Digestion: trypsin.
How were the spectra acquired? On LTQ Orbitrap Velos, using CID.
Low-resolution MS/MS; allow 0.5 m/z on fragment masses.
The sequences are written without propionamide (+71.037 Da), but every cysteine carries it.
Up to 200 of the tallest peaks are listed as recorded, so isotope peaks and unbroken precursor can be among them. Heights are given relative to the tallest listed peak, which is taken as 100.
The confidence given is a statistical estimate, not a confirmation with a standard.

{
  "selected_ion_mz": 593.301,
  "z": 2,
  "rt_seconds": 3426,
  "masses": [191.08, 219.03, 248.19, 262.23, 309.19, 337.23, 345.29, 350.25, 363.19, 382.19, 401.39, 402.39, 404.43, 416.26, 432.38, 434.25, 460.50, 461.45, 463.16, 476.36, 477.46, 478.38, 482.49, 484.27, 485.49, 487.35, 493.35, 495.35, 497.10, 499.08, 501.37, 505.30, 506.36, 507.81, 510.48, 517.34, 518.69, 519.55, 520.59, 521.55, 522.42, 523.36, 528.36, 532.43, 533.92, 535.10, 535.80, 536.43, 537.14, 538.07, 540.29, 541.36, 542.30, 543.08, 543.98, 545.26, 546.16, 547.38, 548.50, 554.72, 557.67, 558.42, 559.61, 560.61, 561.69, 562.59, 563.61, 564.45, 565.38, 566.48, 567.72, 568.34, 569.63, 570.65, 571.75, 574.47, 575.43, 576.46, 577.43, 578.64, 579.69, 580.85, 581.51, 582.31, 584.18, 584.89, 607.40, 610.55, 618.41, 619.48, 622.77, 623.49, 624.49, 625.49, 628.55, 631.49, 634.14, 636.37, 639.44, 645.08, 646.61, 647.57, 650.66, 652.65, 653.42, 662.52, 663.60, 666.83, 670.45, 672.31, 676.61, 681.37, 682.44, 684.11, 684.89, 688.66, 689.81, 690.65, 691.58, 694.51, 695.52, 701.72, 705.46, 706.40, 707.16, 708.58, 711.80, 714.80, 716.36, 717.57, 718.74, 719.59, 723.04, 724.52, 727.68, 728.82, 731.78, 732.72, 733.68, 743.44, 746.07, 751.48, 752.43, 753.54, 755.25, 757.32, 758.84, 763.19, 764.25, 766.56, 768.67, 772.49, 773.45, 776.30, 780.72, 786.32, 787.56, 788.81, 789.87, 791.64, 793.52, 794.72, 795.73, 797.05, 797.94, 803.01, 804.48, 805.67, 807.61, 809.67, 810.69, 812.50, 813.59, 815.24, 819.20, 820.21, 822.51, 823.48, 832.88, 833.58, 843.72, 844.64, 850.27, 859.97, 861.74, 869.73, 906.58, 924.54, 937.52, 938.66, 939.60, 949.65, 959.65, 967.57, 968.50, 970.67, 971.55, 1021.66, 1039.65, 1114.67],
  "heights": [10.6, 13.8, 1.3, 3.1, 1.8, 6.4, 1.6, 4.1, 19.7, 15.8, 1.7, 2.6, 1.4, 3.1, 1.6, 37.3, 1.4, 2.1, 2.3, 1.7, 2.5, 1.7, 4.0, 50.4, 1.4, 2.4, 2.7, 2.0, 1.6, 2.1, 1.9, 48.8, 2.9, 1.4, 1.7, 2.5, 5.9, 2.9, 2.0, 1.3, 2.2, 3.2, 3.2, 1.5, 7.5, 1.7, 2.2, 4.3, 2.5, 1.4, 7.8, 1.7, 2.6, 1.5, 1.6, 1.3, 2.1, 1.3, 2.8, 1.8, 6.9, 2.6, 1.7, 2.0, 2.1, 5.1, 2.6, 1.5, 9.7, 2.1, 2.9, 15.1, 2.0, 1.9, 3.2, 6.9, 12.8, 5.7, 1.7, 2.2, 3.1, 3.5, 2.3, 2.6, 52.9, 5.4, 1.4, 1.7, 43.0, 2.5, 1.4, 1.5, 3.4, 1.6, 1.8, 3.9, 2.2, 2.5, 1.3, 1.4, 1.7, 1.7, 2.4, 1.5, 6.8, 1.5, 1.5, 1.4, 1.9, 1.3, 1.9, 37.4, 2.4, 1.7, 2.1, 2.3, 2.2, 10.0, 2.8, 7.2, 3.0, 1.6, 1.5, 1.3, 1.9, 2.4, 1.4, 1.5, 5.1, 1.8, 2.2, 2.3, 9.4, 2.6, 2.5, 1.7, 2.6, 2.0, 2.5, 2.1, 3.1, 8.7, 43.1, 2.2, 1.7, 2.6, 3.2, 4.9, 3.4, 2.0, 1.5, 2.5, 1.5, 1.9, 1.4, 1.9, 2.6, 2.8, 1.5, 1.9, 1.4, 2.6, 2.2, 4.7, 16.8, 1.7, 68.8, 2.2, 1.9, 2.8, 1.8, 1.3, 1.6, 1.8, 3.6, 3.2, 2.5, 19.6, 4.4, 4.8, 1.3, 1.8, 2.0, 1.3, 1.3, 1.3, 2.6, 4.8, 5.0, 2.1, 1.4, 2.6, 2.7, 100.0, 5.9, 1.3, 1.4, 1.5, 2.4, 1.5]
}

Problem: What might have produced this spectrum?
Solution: AFYWLAATDK
Confidence: very strong
Not ruled out: none close

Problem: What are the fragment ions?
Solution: a2 = 191.08, b2 = 219.03, y2 = 262.23, y3 = 363.19, b3 = 382.19, y4-H2O = 416.26, y4 = 434.25, y8^2 = 484.27, y5 = 505.30, y5 iso1 = 506.36, a4 = 540.29, b4 = 568.34, precursor-H2O^2 = 584.18, y6 = 618.41, y6 iso1 = 619.48, b5 = 681.37, b5 iso1 = 682.44, b6 = 752.43, b6 iso1 = 753.54, y7 = 804.48, y7 iso1 = 805.67, b7 = 823.48, b8-H2O = 906.58, b8 = 924.54, y8 = 967.57, y8 iso1 = 968.50